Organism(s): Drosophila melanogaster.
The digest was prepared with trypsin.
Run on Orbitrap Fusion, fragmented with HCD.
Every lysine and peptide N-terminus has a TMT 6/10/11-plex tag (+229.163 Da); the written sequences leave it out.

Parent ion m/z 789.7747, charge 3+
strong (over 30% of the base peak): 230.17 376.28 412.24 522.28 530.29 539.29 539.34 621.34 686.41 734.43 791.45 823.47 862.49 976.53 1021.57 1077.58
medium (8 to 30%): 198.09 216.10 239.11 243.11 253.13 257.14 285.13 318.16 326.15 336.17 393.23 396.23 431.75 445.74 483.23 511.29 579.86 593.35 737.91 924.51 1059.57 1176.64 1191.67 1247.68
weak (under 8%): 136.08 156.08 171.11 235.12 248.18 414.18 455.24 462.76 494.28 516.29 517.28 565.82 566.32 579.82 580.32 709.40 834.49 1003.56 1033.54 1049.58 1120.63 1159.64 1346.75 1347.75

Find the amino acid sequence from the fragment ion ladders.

Given a precursor m/z of 789.7747 and a charge of 3+, the neutral mass equals 2366.302 Da.

y ladder, starting at 19.018 for water plus a proton, read from the C-terminus:
y1 376.28: +357.26 = K(+229.16)
y2 539.34: +163.06 = Y
y3 686.41: +147.07 = F
y4 823.47: +137.06 = H
y5 924.51: +101.04 = T
y6 1021.57: +97.06 = P
y7 1120.63: +99.06 = V
y8 1191.67: +71.04 = A
From the final y ion to the whole peptide (MH+): 1175.64 = a stretch of undetermined residues

Beginning at a proton (1.007), read the b ions from the N-terminus:
b1 393.23: +392.22 = Y with the terminal +229.16
b2 522.28: +129.05 = E
b3 621.34: +99.06 = V
b4 734.43: +113.09 = L/I
b5 791.45: +57.02 = G
b6 862.49: +71.04 = A
b7 976.53: +114.04 = N
b8 1077.58: +101.05 = T
b9 1176.64: +99.06 = V
b10 1247.68: +71.04 = A
b11 1346.75: +99.07 = V

Answer: the peptide is YEVIGANTVAVPTHFYK, with calculated mass 2366.304 Da. Caveat: nothing in these steps tells L from I.

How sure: very high
Annotated peaks:
686.41 → y3
539.34 → y2
1021.57 → y6
734.43 → b4
621.34 → b3
862.49 → b6
791.45 → b5
376.28 → y1
522.28 → b2
976.53 → b7
1077.58 → b8
230.17 → cleaved tag
412.24 → y4(2+)
823.47 → y4
1059.57 → b8-H2O
1247.68 → b10
511.29 → y6(2+)
924.51 → y5
198.09 → int. NT-H2O
1176.64 → b9
285.13 → int. HF
216.10 → int. NT
393.23 → b1
336.17 → int. PTH
593.35 → a3
483.23 → int. PTHF
243.11 → int. GAN
318.16 → int. PTH-H2O
257.14 → int. HF-CO
1191.67 → y8
239.11 → int. TH
462.76 → y5(2+)
1120.63 → y7
834.49 → a6
494.28 → a2
136.08 → immonium Y
1347.75 → b11+i
171.11 → int. IG
1346.75 → b11
1049.58 → a8
1003.56 → y6-H2O